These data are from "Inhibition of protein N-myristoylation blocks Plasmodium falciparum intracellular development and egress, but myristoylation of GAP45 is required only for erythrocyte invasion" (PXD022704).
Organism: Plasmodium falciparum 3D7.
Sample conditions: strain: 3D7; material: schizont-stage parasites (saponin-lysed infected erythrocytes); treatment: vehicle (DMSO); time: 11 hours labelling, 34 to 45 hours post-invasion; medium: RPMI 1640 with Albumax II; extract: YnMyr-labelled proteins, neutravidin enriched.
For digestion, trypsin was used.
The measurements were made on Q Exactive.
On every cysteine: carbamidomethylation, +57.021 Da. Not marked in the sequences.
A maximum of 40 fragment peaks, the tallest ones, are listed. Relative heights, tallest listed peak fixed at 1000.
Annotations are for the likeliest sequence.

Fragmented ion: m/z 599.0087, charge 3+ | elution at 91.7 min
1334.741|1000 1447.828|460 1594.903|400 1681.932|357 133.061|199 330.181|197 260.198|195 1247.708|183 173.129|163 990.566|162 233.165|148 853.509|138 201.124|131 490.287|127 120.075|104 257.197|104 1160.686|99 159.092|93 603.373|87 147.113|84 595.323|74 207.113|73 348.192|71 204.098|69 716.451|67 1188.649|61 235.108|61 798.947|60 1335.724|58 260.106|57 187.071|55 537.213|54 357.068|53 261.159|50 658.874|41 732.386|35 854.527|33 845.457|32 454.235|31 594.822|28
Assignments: 147.113 -> y1, 260.198 -> y2, 490.287 -> y4, 603.373 -> y5, 716.451 -> y6, 853.509 -> y7, 990.566 -> y8, 1160.686 -> y10, 1247.708 -> y11, 1334.741 -> y12, 1447.828 -> y13, 1594.903 -> y14, 1681.932 -> y15, 201.124 -> b2, 348.192 -> b3, 658.874 -> y12-H2O(2+), 330.181 -> b3-H2O, 173.129 -> a2, 207.113 -> int(SF-CO), 233.165 -> int(FL-CO), 235.108 -> int(SF), 261.159 -> int(FL)
Match: LSFLSSGLHHLITELK (confidence 99%)
Mods: none; Molecular formula: C83H135N21O23; Monoisotopic mass: 1794.0040 Da; Precursor error: +0.2 ppm; Intensity explained: 78%; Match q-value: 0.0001